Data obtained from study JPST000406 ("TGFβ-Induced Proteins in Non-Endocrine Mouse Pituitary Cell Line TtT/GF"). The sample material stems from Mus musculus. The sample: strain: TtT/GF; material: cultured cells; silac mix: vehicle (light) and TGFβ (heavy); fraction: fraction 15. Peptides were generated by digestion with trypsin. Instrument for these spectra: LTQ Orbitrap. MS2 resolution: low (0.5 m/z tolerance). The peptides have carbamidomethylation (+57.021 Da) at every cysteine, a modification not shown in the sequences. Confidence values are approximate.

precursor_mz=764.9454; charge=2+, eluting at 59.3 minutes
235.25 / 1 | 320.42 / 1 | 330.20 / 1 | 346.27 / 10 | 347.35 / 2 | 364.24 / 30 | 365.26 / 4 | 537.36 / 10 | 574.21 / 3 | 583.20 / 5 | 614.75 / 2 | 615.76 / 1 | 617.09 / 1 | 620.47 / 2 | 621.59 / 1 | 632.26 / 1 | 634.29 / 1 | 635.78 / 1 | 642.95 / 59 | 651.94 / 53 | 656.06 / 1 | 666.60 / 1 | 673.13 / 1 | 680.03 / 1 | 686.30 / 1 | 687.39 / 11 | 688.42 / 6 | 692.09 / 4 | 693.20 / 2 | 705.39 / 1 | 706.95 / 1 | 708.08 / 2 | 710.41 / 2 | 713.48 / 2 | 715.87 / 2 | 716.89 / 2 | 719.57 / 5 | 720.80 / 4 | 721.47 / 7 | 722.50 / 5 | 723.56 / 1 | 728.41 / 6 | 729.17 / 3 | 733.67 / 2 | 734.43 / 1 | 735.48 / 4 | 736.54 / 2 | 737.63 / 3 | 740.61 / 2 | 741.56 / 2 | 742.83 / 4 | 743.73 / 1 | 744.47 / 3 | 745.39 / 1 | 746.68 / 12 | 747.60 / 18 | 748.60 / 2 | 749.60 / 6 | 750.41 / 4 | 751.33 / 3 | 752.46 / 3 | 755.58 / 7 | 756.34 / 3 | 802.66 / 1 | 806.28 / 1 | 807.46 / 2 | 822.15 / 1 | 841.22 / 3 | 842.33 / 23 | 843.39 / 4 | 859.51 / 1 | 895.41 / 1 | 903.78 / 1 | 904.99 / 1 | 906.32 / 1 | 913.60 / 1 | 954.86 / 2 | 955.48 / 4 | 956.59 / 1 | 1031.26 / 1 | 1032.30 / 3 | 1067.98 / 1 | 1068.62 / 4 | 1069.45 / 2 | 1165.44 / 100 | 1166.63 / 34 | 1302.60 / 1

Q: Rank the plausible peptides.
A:
* LLHPIIPEQSTFK(+6) [confident]

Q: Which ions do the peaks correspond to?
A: b(3)-H2O 346.27 | b(3) 364.24 | b(3)+i 365.26 | y(10)²⁺ 583.20 | y(11)-H2O²⁺ 642.95 | y(11)²⁺ 651.94 | b(6) 687.39 | b(6)+i 688.42 | y(6)-NH3 728.41 | y(7) 842.33 | y(7)+i 843.39 | y(8) 955.48 | y(8)+i 956.59 | y(9) 1068.62 | y(9)+i 1069.45 | y(10) 1165.44 | y(10)+i 1166.63

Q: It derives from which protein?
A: Protein SGT1 homolog (Sugt1, Q9CX34), residues 195 to 207.

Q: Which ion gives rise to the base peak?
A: m/z 1165.44 corresponds to y(10), i.e. the last 10 residues (PIIPEQSTFK), charge 1+.

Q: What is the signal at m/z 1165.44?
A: m/z 1165.44 is assigned as y(10), that is, the last 10 residues (PIIPEQSTFK), charge 1+.

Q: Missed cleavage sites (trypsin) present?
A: No site was missed.